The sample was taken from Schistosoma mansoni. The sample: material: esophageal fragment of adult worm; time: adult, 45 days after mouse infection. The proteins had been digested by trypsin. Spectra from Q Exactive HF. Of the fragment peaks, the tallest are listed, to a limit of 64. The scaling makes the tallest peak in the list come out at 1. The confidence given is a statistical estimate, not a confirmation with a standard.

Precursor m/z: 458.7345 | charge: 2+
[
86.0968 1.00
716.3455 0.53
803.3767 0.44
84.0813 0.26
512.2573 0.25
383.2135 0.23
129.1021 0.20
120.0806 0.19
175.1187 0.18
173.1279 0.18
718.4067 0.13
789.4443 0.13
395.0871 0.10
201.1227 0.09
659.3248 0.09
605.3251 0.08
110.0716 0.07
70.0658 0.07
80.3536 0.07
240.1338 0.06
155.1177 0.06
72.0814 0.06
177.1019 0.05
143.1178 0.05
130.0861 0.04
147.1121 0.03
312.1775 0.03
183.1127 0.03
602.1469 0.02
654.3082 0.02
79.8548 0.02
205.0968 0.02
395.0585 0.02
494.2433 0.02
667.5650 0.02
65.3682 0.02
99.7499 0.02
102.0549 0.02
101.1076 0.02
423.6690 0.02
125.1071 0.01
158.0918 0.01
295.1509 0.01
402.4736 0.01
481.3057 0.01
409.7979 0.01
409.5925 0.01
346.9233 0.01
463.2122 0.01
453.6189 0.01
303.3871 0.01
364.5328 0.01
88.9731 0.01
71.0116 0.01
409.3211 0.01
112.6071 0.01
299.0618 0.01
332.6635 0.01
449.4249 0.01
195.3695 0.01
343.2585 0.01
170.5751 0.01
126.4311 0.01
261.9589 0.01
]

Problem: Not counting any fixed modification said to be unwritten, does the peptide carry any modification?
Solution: No reportable modification.

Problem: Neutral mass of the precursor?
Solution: 915.454 Da; that is (m/z − 1.00728) times 2.

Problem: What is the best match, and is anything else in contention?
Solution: LSGFEAHR
Assignment confidence: 0.99
Competing matches: none close

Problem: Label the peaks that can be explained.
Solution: 86.0968: Imm-L/I, 716.3455: y6, 803.3767: y7, 512.2573: y4, 383.2135: y3, 120.0806: Imm-F, 175.1187: y1, 173.1279: a2, 201.1227: b2, 659.3248: y5, 110.0716: Imm-H, 240.1338: b3-H2O, 177.1019: internal GF-CO, 312.1775: y2, 183.1127: b2-H2O, 205.0968: internal GF, 494.2433: y4-H2O, 102.0549: Imm-E, 158.0918: y1-NH3, 295.1509: y2-NH3

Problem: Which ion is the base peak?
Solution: It is Imm-L/I at m/z 86.0968: the immonium ion of leucine or isoleucine.

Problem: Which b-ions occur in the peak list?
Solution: b2.

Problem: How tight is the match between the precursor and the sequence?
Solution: The error is -2.0 ppm, given a calculated m/z of 458.7354.